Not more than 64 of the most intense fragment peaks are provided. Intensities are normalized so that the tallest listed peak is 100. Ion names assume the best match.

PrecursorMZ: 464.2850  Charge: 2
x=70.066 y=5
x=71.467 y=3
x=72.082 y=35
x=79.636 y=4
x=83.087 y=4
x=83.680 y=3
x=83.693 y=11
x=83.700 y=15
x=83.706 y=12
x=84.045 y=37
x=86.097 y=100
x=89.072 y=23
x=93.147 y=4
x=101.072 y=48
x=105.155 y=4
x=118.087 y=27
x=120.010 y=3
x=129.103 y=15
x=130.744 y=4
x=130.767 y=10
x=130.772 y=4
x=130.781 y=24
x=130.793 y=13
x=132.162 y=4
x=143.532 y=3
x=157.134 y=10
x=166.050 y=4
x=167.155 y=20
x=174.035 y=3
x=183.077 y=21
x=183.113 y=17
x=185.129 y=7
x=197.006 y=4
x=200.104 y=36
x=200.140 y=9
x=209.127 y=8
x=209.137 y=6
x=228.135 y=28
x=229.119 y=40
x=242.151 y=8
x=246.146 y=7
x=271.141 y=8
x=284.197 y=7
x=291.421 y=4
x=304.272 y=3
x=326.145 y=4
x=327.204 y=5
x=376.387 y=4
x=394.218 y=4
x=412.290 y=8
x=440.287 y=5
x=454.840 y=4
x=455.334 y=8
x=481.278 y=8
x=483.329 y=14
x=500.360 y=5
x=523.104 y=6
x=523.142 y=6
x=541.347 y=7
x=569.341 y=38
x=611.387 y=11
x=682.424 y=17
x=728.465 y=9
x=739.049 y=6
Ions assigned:
118.09  y1
246.15  y2
728.47  y7
200.10  b2
271.14  b3
569.34  b6
682.42  b7
228.14  y2-H2O
229.12  y2-NH3
183.08  b2-NH3
541.35  a6
200.14  int AK
242.15  int IQ
284.20  int GLI
412.29  int KGLI
72.08  Imm-V
84.05  Imm-Q-NH3
86.10  Imm-L/I
101.07  Imm-Q
Best candidate: AQAKGLIQV, probability 0.99
Precursor mass error: +0.6 ppm
Bonds covered: 5 of 8
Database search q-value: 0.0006
Species: Homo sapiens
Order not shown by the fragments: A1-Q2, K4-L6

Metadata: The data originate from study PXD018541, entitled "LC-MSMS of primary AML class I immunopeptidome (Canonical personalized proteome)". Sample from Homo sapiens. Experimental condition: material: leukemic blasts; clinical group: acute myeloid leukemia; extract: MHC class I peptides. Peptides analyzed as is, no protease digest. Measured on Q Exactive HF.